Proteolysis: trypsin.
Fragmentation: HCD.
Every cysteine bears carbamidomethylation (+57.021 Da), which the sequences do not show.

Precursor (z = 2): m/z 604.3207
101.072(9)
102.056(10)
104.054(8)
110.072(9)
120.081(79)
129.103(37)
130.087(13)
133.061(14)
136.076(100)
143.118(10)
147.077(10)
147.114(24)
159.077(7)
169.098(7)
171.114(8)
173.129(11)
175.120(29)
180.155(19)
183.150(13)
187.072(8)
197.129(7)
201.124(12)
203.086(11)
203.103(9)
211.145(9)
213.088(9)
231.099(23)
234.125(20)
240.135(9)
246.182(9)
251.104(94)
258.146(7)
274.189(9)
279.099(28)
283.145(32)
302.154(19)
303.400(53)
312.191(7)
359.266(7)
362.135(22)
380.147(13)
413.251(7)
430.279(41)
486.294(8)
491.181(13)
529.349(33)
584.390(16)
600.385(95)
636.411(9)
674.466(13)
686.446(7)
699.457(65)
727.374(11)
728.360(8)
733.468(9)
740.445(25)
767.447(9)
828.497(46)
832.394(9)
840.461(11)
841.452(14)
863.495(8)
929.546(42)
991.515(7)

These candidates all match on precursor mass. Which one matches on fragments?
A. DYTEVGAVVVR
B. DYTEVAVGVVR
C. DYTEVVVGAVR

B, peptide DYTEVAVGVVR.

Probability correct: 99%
Ion assignments: 175.120 [y1]; 274.189 [y2]; 430.279 [y4]; 529.349 [y5]; 600.385 [y6]; 699.457 [y7]; 828.497 [y8]; 929.546 [y9]; 279.099 [b2]; 380.147 [b3]; 413.251 [y4-NH3]; 362.135 [b3-H2O]; 491.181 [b4-H2O]; 251.104 [a2]; 143.118 [int(VA-CO)]; 171.114 [int(VA)]; 203.103 [int(TE-CO)]; 213.088 [int(TE-H2O)]; 231.099 [int(TE)]; 102.056 [imm(E)]; 136.076 [imm(Y)]